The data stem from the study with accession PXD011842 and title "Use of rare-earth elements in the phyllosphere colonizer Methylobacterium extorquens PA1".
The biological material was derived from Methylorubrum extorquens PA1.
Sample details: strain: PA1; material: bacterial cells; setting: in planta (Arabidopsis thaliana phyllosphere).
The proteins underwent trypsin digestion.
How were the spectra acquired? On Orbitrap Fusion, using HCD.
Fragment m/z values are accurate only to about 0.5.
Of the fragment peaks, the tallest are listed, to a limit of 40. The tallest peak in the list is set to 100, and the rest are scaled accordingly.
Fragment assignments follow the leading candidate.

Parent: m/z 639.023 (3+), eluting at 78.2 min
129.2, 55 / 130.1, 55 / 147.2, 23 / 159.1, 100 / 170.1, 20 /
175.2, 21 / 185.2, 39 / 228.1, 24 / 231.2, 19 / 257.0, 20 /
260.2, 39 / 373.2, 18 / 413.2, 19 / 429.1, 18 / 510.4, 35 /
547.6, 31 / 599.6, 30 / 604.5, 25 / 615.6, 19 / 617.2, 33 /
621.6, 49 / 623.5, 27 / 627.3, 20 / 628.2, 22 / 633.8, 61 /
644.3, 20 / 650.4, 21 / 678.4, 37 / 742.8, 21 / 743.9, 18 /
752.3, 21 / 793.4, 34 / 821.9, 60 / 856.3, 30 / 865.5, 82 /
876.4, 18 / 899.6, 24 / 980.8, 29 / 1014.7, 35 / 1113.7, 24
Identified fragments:
- 147.2: y1 +K
- 260.2: y2 +L
- 373.2: y3 +I
- 599.6: y5 +LL
- 899.6: y8 +GQD
- 1014.7: y9 +D
- 1113.7: y10 +V
- 621.6: y11(2+) +K
- 742.8: y13(2+) +EI
- 793.4: y14(2+) +T
- 821.9: y15(2+) +G
- 865.5: y16(2+) +S
- 129.2: y1-H2O
- 159.1: W immonium
Likeliest peptide: WSGTEIKVDGQDLLILK
ID confidence: very high
Elemental formula: C87H143N21O27; Calculated monoisotopic mass: 1914.0462 Da; Matched intensity: 46%; Backbone bonds with an ion: 12 of 16; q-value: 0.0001; Protein match: Co-chaperonin GroES (groES, B7KWC2); Position in protein: 70-86; Taxon: Methylorubrum extorquens; Neutral mass: 1914.047 Da